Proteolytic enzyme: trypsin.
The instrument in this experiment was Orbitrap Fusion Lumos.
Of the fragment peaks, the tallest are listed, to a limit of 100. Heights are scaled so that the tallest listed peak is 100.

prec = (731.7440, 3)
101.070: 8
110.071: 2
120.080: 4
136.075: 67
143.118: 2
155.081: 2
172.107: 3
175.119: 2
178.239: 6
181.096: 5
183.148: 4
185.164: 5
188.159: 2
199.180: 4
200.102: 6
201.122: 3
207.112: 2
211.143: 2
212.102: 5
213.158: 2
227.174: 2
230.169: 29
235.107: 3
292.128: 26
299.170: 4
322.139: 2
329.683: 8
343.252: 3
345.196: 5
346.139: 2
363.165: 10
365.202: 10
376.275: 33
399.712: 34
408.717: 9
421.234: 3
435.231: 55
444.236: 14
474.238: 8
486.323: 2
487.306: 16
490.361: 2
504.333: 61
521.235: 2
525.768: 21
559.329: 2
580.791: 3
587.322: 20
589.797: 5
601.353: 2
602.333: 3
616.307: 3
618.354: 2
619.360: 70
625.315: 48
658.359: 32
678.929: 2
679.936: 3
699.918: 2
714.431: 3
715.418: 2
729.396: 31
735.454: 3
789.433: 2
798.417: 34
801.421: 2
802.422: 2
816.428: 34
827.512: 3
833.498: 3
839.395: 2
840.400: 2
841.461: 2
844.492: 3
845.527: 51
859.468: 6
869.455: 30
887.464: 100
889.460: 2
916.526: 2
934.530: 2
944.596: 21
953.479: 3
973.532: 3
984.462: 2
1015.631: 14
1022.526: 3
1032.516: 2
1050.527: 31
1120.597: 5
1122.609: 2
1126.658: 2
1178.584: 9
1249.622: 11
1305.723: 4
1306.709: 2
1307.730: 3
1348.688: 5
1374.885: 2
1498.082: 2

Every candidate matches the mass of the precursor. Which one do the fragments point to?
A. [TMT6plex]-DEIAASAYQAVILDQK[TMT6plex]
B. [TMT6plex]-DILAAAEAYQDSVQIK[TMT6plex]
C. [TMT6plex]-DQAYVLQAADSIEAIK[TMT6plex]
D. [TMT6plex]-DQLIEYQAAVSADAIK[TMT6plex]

A

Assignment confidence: 0.99
Fragment assignments:
y1: 376.275
y2: 504.333
y3: 619.360
y5: 845.527
y6: 944.596
y7: 1015.631
b1: 345.196
b2: 474.238
b3: 587.322
b4: 658.359
b5: 729.396
b6: 816.428
b7: 887.464
b8: 1050.527
b9: 1178.584
b10: 1249.622
b11: 1348.688
y2-H2O: 486.323
y2-NH3: 487.306
y3-H2O: 601.353
y3-NH3: 602.333
y4-H2O: 714.431
y4-NH3: 715.418
y5-H2O: 827.512
y8-NH3: 1126.658
b6-H2O: 798.417
b7-H2O: 869.455
b8-H2O: 1032.516
a3: 559.329
a7: 859.468
a8: 1022.526
int(QA-CO): 172.107
int(VI-CO): 185.164
int(IL-CO): 199.180
int(QA): 200.102
int(AY-CO): 207.112
int(VI): 213.158
int(IL): 227.174
int(AY): 235.107
int(YQ): 292.128
int(QAV): 299.170
int(SAY): 322.139
int(AYQ): 363.165
immonium Q: 101.070
immonium Y: 136.075
intact tag: 230.169